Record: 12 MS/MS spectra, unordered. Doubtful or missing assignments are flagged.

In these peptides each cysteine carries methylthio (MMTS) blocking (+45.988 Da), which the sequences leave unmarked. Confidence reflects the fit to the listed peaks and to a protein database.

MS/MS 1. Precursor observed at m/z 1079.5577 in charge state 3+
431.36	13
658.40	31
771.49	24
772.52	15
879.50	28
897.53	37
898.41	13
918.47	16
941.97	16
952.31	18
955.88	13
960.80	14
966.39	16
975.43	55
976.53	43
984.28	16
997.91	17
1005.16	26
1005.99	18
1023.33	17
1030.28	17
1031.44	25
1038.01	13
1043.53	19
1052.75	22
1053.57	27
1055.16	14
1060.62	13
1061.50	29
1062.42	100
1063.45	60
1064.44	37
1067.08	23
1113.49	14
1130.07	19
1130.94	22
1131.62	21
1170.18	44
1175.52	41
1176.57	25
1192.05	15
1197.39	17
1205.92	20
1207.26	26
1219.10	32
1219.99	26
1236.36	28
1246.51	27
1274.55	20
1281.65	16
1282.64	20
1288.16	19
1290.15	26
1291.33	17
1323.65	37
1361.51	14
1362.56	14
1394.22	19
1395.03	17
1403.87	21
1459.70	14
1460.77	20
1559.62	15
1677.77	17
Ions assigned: 431.36 = y4; 658.40 = y6; 771.49 = y7; 918.47 = y8; 975.43 = y9; 1062.42 = y10; 1175.52 = y11; 1246.51 = y12; 1361.51 = y13; 1677.77 = y16; 960.80 = y18^2; 1053.57 = y20^2; 1170.18 = y22^2; 897.53 = b8; 984.28 = b9; 1559.62 = b14; 1031.44 = b19^2; 1290.15 = b24^2; 1403.87 = b26^2; 966.39 = b9-H2O; 1113.49 = b10-H2O; 1131.62 = b21^2 or b10; 772.52 = y7 iso1; 898.41 = b8 iso1; 976.53 = y9 iso1; 1063.45 = y10 iso1; 1176.57 = y11 iso1; 1362.56 = y13 iso1
Candidate: EKVNVDIVSFGEEISNN[+0.9840]DALSGFINILNGK [very weak, 35%]; or EKVNVDIVSFGEEISNNDALSGFINILNGK via the M+1 peak [very weak, 30%]; or EKVNVDIVSFGEEISN[+0.9840]NDALSGFINILNGK [very weak, 20%]
Either deamidation, or the instrument picked a heavier isotope.

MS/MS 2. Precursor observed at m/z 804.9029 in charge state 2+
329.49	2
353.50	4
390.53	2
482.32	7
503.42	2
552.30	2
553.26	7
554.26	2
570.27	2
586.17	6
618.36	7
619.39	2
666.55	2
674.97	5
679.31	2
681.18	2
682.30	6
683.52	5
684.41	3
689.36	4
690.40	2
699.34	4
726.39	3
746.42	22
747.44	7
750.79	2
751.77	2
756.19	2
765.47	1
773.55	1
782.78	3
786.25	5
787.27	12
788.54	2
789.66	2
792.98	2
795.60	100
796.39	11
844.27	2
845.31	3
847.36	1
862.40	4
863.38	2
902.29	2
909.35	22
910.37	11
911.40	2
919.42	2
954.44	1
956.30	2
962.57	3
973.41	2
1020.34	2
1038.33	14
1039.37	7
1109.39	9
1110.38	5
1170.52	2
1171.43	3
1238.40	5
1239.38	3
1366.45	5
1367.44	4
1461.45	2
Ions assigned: 503.42 = y5; 618.36 = y6; 689.36 = y7; 746.42 = y8; 909.35 = y9; 1038.33 = y10; 1109.39 = y11; 1238.40 = y12; 1366.45 = y13; 570.27 = b5; 699.34 = b6; 862.40 = b7; 553.26 = b5-NH3; 682.30 = b6-NH3; 845.31 = b7-NH3; 795.60 = p-H2O^2; 554.26 = b5-NH3 iso1; 619.39 = y6 iso1; 690.40 = y7 iso1; 747.44 = y8 iso1; 863.38 = b7 iso1; 910.37 = y9 iso1; 1039.37 = y10 iso1; 1110.38 = y11 iso1; 1239.38 = y12 iso1; 1367.44 = y13 iso1
Candidate: QIQEAEYGADLSGVK via the M+1 peak [very strong, 99%]

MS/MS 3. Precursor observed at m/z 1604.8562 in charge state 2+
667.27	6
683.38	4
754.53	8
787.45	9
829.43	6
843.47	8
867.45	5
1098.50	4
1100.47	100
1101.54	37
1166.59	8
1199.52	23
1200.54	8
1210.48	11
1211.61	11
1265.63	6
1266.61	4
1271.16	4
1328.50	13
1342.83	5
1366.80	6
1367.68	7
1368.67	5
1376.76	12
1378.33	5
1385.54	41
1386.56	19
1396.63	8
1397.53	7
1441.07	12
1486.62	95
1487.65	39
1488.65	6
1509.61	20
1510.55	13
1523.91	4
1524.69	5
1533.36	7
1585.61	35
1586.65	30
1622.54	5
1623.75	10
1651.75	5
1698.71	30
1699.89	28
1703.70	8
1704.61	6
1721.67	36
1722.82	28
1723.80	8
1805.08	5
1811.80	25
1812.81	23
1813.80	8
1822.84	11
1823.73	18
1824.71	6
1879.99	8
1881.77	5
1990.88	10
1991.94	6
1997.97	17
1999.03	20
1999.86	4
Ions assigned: 787.45 = y8; 1100.47 = y11; 1199.52 = y12; 1328.50 = y13; 1385.54 = y14; 1486.62 = y15; 1585.61 = y16; 1698.71 = y17; 1811.80 = y18; 1997.97 = y19; 1271.16 = y24^2; 1441.07 = y27^2; 1533.36 = y30^2; 667.27 = b8; 1210.48 = b13; 1396.63 = b14; 1509.61 = b15; 1721.67 = b17; 1822.84 = b18; 1879.99 = b19; 1703.70 = b17-H2O; 1990.88 = b20-H2O; 1101.54 = y11 iso1; 1200.54 = y12 iso1; 1386.56 = y14 iso1; 1397.53 = b14 iso1; 1487.65 = y15 iso1; 1510.55 = b15 iso1; 1586.65 = y16 iso1; 1699.89 = y17 iso1; 1704.61 = b17-H2O iso1; 1722.82 = b17 iso1; 1812.81 = y18 iso1; 1991.94 = b20-H2O iso1; 1999.03 = y19 iso1
Candidate: AAGGAEPLPEGLFWLLVTGEVPTDAQVAALSK via the M+1 peak [strong, 90%]

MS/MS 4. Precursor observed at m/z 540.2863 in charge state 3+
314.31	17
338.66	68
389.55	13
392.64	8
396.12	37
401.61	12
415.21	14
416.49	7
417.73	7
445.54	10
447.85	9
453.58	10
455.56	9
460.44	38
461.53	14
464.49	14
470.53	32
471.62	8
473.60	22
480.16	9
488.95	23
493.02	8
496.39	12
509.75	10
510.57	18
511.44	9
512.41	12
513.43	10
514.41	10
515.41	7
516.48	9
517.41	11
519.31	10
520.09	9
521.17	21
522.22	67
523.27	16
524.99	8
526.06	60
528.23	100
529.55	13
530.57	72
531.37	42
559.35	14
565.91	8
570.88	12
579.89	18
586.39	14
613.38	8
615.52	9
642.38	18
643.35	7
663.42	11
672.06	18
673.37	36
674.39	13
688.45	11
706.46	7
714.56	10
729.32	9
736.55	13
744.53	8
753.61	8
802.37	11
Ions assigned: 460.44 = y4; 559.35 = y5; 673.37 = y6; 802.37 = y7; 445.54 = y8^2; 488.95 = y9^2; 642.38 = b6; 729.32 = b7; 530.57 = b10^2; 615.52 = b12^2; 672.06 = b13^2; 736.55 = b14^2; 579.89 = b11^2 or y11-H2O^2; 461.53 = y4 iso1; 643.35 = b6 iso1; 674.39 = y6 iso1
Candidate: LKAEAESSENVALEK via the M+1 peak [very strong, 99%]

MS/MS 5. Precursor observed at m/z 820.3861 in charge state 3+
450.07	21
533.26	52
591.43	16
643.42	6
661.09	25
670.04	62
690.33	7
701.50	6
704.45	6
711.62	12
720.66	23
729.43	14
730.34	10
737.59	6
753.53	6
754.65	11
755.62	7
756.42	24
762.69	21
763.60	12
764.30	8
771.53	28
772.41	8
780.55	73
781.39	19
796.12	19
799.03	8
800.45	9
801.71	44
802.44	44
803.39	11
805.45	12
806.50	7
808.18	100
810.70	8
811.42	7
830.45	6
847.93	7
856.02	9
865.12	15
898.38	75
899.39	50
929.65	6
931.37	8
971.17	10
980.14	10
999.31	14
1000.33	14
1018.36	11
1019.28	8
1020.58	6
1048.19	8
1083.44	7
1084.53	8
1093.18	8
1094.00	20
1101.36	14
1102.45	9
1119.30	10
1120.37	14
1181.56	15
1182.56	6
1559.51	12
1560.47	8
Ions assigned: 643.42 = y5; 801.71 = y7; 898.38 = y8; 450.07 = y8^2; 999.31 = y9; 670.04 = y12^2; 720.66 = y13^2; 764.30 = y14^2; 729.43 = b8; 830.45 = b9; 931.37 = b10; 1018.36 = b11; 780.55 = b16^2; 1094.00 = b22^2; 1000.33 = b11-H2O; 802.44 = a9; 899.39 = y8 iso1; 1019.28 = b11 iso1
Candidate: AGPSSVTETTSTPN[+0.9840]QTPSAENQPR via the M+1 peak [weak, 50%]; or AGPSSVTETTSTPNQTPSAEN[+0.9840]QPR via the M+1 peak [very weak, 15%]; or AGPSSVTETTSTPNQ[+0.9840]TPSAENQPR via the M+1 peak [very weak, 10%]; or AGPSSVTETTSTPNQTPSAENQPR via the M+2 peak [very weak, 5%]
Either deamidation, or the instrument picked a heavier isotope.

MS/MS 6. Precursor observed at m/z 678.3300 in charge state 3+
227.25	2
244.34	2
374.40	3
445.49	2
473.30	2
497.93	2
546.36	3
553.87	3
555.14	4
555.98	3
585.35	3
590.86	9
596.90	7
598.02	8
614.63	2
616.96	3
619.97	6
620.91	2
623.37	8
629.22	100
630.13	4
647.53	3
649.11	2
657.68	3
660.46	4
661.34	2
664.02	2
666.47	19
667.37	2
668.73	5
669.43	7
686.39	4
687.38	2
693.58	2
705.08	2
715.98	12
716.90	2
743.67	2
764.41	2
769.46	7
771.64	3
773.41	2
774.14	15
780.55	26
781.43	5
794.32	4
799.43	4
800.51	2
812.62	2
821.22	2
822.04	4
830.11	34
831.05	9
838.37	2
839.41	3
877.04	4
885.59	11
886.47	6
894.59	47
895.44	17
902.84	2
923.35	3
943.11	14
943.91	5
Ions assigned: 794.32 = y7; 923.35 = y8; 598.02 = y10^2; 666.47 = y11^2; 715.98 = y12^2; 780.55 = y13^2; 830.11 = y14^2; 894.59 = y15^2; 943.11 = y16^2; 629.22 = y16^3; 838.37 = b7; 497.93 = b8^2; 619.97 = b10^2; 885.59 = y15-H2O^2
Candidate: FPEVEVHRDEFTSSQPK via the M+1 peak [very strong, 99%]

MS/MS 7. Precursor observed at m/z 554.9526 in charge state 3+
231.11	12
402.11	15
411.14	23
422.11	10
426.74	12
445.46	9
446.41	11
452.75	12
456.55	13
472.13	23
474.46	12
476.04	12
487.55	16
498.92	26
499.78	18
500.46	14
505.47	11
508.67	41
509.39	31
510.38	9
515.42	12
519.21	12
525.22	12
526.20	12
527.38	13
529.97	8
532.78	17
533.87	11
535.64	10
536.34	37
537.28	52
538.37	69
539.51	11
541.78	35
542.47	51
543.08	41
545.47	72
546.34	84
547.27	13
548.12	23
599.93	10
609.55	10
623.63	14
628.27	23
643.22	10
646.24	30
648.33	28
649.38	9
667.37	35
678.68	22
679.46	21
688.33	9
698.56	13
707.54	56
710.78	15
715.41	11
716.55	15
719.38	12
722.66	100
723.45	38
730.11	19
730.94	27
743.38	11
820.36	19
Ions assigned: 648.33 = y6; 719.38 = y7; 820.36 = y8; 508.67 = y10^2; 716.55 = y14^2; 231.11 = b2; 646.24 = b6; 743.38 = b7; 730.11 = b14^2; 628.27 = b6-H2O; 649.38 = y6 iso1
Candidate: TEQSSIPVTATNQTGK via the M+1 peak [very strong, 99%]

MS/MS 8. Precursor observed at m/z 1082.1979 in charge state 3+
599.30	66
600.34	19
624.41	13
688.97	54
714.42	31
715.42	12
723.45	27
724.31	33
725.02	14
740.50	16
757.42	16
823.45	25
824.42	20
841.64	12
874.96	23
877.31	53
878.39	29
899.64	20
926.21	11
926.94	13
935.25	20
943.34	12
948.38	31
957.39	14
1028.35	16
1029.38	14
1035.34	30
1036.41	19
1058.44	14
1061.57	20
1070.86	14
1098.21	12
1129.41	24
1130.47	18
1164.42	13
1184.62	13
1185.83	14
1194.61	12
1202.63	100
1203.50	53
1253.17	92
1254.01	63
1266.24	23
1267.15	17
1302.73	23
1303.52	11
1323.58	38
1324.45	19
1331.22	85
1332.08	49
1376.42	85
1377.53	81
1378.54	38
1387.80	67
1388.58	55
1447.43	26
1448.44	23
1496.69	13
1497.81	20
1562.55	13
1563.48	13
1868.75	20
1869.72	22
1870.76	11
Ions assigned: 599.30 = y6; 714.42 = y7; 877.31 = y8; 948.38 = y9; 1035.34 = y10; 1164.42 = y11; 1376.42 = y13; 1447.43 = y14; 1562.55 = y15; 1202.63 = y22^2; 1253.17 = y23^2; 1302.73 = y24^2; 1331.22 = y25^2; 1387.80 = y26^2; 1496.69 = b15; 899.64 = b17^2; 1868.75 = b18; 935.25 = b18^2; 1184.62 = b23^2; 1266.24 = b24^2; 1323.58 = b25^2; 723.45 = b8-NH3; 823.45 = b9-H2O; 926.21 = b18-H2O^2; 600.34 = y6 iso1; 715.42 = y7 iso1; 878.39 = y8 iso1; 1036.41 = y10 iso1; 1377.53 = y13 iso1; 1448.44 = y14 iso1; 1563.48 = y15 iso1; 1869.72 = b18 iso1
Candidate: VSANVLGVTPGKPYIWDAPDESAYDPSNGPQ [strong, 90%]

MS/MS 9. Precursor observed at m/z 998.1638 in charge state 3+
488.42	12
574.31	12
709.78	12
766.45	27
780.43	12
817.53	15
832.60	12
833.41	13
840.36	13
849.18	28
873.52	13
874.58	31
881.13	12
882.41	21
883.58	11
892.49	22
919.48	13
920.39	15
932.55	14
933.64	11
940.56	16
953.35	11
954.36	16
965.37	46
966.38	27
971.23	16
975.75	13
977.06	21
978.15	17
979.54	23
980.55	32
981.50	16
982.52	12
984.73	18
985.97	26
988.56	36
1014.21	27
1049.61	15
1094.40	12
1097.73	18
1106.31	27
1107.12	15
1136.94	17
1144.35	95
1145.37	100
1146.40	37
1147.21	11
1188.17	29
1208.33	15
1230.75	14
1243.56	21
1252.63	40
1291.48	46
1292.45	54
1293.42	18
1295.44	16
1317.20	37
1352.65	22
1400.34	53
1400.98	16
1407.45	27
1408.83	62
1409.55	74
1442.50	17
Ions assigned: 488.42 = y4; 780.43 = y6; 965.37 = y8; 1295.44 = y11; 1442.50 = y12; 882.41 = b9; 849.18 = b17^2; 892.49 = b18^2; 1014.21 = b20^2; 1188.17 = b23^2; 1252.63 = b24^2; 1317.20 = b25^2; 1352.65 = b26^2; 1409.55 = b27^2; 766.45 = b16-H2O^2; 1097.73 = b22-H2O^2; 1400.34 = b27-H2O^2; 940.56 = b19-H2O^2 or y17-H2O^2; 1094.40 = y9 or b11; 883.58 = b9 iso1; 966.38 = y8 iso1
Candidate: GTANVNHTSIVVAATIFSNEGQYEEALR via the M+1 peak [strong, 90%]

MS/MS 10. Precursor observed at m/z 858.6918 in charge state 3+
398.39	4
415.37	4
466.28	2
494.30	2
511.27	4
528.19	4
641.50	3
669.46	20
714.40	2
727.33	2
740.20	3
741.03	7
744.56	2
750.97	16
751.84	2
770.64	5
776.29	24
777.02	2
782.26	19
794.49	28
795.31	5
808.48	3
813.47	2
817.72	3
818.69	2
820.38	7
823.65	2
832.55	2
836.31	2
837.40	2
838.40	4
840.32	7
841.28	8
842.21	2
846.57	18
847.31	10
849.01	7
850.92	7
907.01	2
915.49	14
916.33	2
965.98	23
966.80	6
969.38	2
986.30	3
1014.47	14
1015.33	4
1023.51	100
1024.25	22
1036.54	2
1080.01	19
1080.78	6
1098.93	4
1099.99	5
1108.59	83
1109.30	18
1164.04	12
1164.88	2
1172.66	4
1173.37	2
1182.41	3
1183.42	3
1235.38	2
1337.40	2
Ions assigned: 1337.40 = y10; 669.46 = y10^2; 794.49 = y12^2; 850.92 = y13^2; 915.49 = y14^2; 965.98 = y15^2; 1023.51 = y16^2; 1080.01 = y17^2; 1108.59 = y18^2; 1172.66 = y19^2; 782.26 = y19^3; 528.19 = b5; 986.30 = b9; 1014.47 = y16-H2O^2; 511.27 = b5-NH3; 727.33 = b7-NH3; 969.38 = b9-NH3; 750.97 = y11^2 or b19^3
Candidate: DNQGIDTEISYPYEEHDDKCR via the M+1 peak [very strong, 99%]

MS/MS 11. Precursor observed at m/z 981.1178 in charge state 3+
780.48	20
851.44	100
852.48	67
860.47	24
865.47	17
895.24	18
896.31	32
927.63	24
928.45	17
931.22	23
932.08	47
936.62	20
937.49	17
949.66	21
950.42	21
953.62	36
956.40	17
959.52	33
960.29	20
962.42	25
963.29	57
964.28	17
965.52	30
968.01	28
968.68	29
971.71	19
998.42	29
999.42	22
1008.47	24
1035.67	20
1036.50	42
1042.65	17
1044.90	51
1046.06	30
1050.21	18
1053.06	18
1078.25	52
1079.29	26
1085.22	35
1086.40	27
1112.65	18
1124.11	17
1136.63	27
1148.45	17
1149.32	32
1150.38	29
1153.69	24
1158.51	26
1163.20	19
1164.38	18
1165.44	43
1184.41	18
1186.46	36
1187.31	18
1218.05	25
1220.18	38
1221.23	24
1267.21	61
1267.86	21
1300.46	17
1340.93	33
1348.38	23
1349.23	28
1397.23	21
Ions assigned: 851.44 = y7; 998.42 = y8; 1186.46 = y10; 860.47 = y14^2; 896.31 = y15^2; 1078.25 = b9; 1149.32 = b10; 1348.38 = b12; 1044.90 = b18^2; 1267.21 = b22^2; 1340.93 = b23^2; 1397.23 = b24^2; 852.48 = y7 iso1; 999.42 = y8 iso1; 1079.29 = b9 iso1; 1150.38 = b10 iso1; 1187.31 = y10 iso1
Candidate: VDVDECEEIAAQYEITSM[+15.9949]PTFVFLK via the M+2 peak [moderate, 80%]; or VDVDECEEIAAQ[+0.9840]YEITSM[+15.9949]PTFVFLK via the M+1 peak [very weak, 10%]
Either deamidation, or the instrument picked a heavier isotope.

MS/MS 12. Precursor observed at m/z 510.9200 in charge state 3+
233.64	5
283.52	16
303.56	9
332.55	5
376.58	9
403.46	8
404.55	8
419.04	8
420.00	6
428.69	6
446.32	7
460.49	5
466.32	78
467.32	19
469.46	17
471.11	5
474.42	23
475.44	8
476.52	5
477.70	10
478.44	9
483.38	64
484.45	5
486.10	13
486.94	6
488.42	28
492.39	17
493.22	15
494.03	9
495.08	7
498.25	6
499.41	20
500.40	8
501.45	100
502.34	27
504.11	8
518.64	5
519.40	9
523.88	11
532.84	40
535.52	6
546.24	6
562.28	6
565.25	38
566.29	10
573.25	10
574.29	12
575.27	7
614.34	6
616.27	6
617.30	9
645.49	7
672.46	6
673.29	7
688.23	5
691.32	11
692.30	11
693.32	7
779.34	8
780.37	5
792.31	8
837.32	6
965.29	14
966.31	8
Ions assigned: 466.32 = y3; 233.64 = y3^2; 565.25 = y4; 478.44 = b5; 779.34 = b8; 965.29 = b9; 483.38 = b9^2; 532.84 = b10^2; 614.34 = b11^2; 474.42 = b9-H2O^2; 523.88 = b10-H2O^2; 467.32 = y3 iso1; 566.29 = y4 iso1; 966.31 = b9 iso1
Candidate: LVHAGEDGWVYQR via the M+1 peak [very strong, 98%]

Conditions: Sample origin: Bemisia tabaci. Whole-body proteomes of nine laboratory-reared whitefly populations from two cryptic species (MEAM1 and MED) differing in their ability to transmit Tomato yellow leaf curl virus were compared. The aim was to find insect and bacterial symbiont proteins associated with efficient virus transmission, with three biological and three technical replicates per population. Recorded for this sample: material: whole adult insects; medium: cotton seedlings. For digestion, trypsin was used. Source instrument: LTQ Orbitrap Velos. Fragment tolerance: 0.5 m/z.